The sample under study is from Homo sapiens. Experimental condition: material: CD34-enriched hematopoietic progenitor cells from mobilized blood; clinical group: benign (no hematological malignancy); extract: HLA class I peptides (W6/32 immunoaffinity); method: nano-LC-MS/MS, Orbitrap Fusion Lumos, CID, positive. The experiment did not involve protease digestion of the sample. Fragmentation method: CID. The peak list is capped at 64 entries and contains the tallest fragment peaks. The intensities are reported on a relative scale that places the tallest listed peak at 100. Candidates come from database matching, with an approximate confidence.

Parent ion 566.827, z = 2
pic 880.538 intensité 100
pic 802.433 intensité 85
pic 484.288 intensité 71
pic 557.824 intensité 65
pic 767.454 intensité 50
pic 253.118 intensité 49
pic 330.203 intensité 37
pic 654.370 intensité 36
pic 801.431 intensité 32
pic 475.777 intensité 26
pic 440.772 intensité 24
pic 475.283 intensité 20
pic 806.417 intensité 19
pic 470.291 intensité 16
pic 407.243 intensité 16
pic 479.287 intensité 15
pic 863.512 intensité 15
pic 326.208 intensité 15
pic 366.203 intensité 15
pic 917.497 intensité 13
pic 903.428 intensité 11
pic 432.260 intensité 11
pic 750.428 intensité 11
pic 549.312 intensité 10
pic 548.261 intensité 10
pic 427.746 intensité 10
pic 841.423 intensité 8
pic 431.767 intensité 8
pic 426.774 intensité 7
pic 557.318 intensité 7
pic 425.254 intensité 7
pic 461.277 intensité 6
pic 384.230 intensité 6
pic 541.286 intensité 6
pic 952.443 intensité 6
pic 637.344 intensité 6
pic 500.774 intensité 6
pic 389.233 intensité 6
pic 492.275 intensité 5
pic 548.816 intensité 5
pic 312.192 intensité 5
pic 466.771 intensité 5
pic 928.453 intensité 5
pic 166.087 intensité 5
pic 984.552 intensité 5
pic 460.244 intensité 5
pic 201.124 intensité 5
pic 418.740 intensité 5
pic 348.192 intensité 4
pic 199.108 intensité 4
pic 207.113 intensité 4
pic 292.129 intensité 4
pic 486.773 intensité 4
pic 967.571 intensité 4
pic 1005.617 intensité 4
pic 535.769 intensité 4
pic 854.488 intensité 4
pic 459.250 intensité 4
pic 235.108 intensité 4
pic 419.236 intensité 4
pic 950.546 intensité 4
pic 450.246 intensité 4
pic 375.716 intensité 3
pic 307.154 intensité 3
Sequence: QRQQILLSF (prob. 0.98)
Modified residues: none
Chemical formula: C51H85N15O14
Calculated mass: 1131.6400 Da
Explained intensity: 59%
Bonds covered: 5 of 8
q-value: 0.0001
Protein match: Annexin A11 (ANXA11, P50995)
Protein's organism: Homo sapiens
Observed mass: 1131.639 Da
Fragment ions: 166.087 = y1 | 253.118 = y2 | 366.203 = y3 | 479.287 = y4 | 541.286 = b4 | 654.370 = b5 | 767.454 = b6 | 384.230 = b6++ | 880.538 = b7 | 440.772 = b7++ | 967.571 = b8 | 484.288 = b8++ | 235.108 = y2-H2O | 348.192 = y3-H2O | 461.277 = y4-H2O | 637.344 = b5-NH3 | 750.428 = b6-NH3 | 375.716 = b6-NH3++ | 863.512 = b7-NH3 | 431.767 = b7-H2O++ | 432.260 = b7-NH3++ | 950.546 = b8-NH3 | 475.283 = b8-H2O++ | 475.777 = b8-NH3++ | 557.824 = p-H2O++ | 201.124 = internal LS